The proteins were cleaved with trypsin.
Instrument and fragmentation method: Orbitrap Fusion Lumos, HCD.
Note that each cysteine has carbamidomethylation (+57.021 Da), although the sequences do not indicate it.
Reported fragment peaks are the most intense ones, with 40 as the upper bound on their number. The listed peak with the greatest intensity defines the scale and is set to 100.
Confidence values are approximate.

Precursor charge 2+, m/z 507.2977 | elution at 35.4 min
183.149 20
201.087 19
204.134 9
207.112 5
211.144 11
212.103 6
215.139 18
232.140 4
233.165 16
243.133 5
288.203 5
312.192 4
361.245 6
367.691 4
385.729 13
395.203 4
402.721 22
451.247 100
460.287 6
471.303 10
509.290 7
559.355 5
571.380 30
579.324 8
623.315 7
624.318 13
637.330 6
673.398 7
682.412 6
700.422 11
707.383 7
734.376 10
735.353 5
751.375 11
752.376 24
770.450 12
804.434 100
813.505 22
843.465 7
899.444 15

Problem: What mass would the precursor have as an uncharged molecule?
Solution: 1012.581 Da, found by subtracting 1.00728 from the m/z and multiplying the difference by 2.

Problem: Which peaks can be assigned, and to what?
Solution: y3 361.25 | y5 571.38 | y6 700.42 | y7 813.51 | b2 201.09 | y6-H2O 682.41

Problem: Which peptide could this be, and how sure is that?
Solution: AEIEPITIK (prob. 0.99)